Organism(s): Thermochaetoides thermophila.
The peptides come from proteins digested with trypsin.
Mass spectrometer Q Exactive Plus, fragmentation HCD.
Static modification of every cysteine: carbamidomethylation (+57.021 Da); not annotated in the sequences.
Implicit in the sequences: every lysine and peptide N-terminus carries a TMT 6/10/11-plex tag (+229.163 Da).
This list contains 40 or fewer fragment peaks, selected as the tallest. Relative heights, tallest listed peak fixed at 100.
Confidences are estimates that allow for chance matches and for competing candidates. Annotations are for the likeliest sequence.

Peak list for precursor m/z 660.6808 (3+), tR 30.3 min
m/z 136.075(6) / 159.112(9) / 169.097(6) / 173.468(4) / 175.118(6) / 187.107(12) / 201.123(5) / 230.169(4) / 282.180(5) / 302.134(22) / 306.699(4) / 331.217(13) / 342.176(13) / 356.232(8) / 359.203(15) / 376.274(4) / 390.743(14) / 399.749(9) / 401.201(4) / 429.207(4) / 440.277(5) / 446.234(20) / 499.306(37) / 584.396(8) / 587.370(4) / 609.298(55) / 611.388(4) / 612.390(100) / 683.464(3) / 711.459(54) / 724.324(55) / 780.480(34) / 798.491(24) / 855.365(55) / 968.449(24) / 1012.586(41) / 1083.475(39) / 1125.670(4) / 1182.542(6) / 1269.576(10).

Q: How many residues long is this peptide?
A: Residue count: 16.

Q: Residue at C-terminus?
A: Residue: arginine (R).

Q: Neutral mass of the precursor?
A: It comes to 1979.021 Da, via (m/z − 1.00728) × 3.

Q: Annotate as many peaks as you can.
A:
175.118	y1 +R
359.203	y3 +PS
446.234	y4 +S
609.298	y5 +Y
724.324	y6 +D
855.365	y7 +M
968.449	y8 +L
1083.475	y9 +D
1182.542	y10 +V
1269.576	y11 +S
331.217	b1 +T
499.306	b3 +PA
612.390	b4 +L
711.459	b5 +V
798.491	b6 +S
1012.586	b8 +VD
1125.670	b9 +L
342.176	y3-NH3
429.207	y4-NH3
780.480	b6-H2O
584.396	a4
683.464	a5
159.112	internal VS-CO
169.097	internal PA
187.107	internal VS
282.180	internal PAL
302.134	internal SVD
401.201	internal VSVD
136.075	immonium Y
230.169	cleaved tag

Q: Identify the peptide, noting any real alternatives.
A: TPALVSVDLMDYSPSR - 99%